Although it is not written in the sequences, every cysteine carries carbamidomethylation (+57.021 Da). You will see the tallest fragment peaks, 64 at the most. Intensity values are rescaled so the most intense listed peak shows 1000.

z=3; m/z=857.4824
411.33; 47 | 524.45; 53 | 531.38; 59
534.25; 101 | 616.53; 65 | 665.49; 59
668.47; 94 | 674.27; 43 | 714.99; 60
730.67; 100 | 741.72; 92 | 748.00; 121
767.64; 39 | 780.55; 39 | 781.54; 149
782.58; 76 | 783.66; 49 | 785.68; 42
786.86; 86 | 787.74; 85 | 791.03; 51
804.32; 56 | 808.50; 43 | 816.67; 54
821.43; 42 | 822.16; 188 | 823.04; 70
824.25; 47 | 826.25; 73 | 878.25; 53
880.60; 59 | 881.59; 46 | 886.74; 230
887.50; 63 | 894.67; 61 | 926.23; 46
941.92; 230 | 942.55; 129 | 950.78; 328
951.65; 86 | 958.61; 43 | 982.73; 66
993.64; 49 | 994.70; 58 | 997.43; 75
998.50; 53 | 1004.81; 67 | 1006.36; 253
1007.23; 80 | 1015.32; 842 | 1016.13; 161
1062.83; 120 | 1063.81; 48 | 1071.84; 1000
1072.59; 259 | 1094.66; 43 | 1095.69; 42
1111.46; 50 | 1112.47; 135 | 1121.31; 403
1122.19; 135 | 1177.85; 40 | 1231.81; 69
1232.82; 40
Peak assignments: 531.38: y5, 668.47: y6, 781.54: y7, 880.60: y8, 993.64: y9, 1231.81: y11, 616.53: y11(2+), 730.67: y13(2+), 786.86: y14(2+), 950.78: y17(2+), 1015.32: y18(2+), 1071.84: y19(2+), 1121.31: y20(2+), 748.00: y20(3+), 1177.85: y21(2+), 1062.83: y19-18(2+), 886.74: y16(2+) or b16-18(2+), 782.58: y7 13C, 1232.82: y11 13C
First choice: ESIVLEQAQILDHTLVLHSIVGR [0.99]
Molecular formula: C114H192N32O35
Calculated mass: 2569.4228 Da
Matched intensity: 52%
Cleavages seen: 13 of 22
Stretches of unproven order: E1-S2, Q7-Q9, L11-D12, H13-T14, S19-R23

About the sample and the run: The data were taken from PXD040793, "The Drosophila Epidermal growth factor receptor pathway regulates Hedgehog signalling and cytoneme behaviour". The sample analysed here came from Drosophila melanogaster. The study asks how the EGFR pathway regulates Hedgehog signalling and cytoneme behaviour in Drosophila epithelia, with a focus on the Hh co-receptor Ihog. To find Ihog-binding proteins, larvae expressing Ihog-RFP or RFP alone were lysed, the tagged proteins were pulled down with RFP-Trap beads, and the co-precipitated proteins were identified by LC-MS/MS. Sample details: material: whole larvae; genotype: act-Gal4, Gal80ts > UAS-Ihog-RFP; treatment: RFP-Trap pull-down of Ihog-RFP; time: 18 h transgene expression; extract: RFP-Trap immunoprecipitate. Protease for the digest: trypsin. Instrument used: LTQ Orbitrap Velos. Fragmentation used: CID. Fragment m/z values are accurate only to about 0.5.